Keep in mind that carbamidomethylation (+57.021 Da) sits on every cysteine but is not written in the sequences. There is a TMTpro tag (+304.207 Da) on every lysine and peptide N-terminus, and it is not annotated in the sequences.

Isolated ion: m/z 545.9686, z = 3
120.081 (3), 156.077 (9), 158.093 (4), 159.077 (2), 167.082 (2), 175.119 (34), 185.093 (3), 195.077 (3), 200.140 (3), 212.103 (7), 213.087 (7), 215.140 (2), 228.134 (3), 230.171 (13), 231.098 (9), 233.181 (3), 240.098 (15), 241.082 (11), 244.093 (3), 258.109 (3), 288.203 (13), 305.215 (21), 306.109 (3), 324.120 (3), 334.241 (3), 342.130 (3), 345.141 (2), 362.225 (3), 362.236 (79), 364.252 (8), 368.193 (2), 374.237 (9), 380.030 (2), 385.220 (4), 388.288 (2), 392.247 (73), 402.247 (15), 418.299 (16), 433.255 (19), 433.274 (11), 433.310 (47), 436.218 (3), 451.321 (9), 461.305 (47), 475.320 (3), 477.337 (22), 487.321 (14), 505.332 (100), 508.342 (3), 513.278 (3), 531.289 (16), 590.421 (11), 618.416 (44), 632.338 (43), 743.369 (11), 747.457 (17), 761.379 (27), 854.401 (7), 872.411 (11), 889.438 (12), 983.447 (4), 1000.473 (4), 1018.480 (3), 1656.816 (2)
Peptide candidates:
1. SLLEQETENLR (confidence 0.99)
Calculated mass: 1634.8800 Da | Protein: RB1-inducible coiled-coil protein 1 (Rb1cc1, D3ZHK4) | Taxon: Rattus norvegicus | Precursor neutral mass: 1634.884 Da
Peaks accounted for:
- y1-NH3, 158.093
- y1, 175.119
- int(NL-CO), 200.140
- int(ET-H2O), 213.087
- int(NL), 228.134
- int(ET), 231.098
- int(EQ-H2O), 240.098
- int(EN), 244.093
- int(EQ), 258.109
- y2, 288.203
- tag ion, 305.215
- int(TEN), 345.141
- a1, 364.252
- y3-NH3, 385.220
- b1, 392.247
- y3, 402.247
- y7-H2O++, 436.218
- a2, 477.337
- b2-H2O, 487.321
- b2, 505.332
- y4-H2O, 513.278
- y4, 531.289
- a3, 590.421
- b3, 618.416
- y5, 632.338
- y6-H2O, 743.369
- b4, 747.457
- y6, 761.379
- y7-NH3, 872.411
- y7, 889.438
- y8-H2O, 1000.473
- y8, 1018.480

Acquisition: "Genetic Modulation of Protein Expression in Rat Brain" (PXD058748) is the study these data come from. The sample derives from Rattus norvegicus. Sample conditions: material: whole brain. Enzyme: trypsin. Spectra were recorded on Orbitrap Fusion using HCD fragmentation.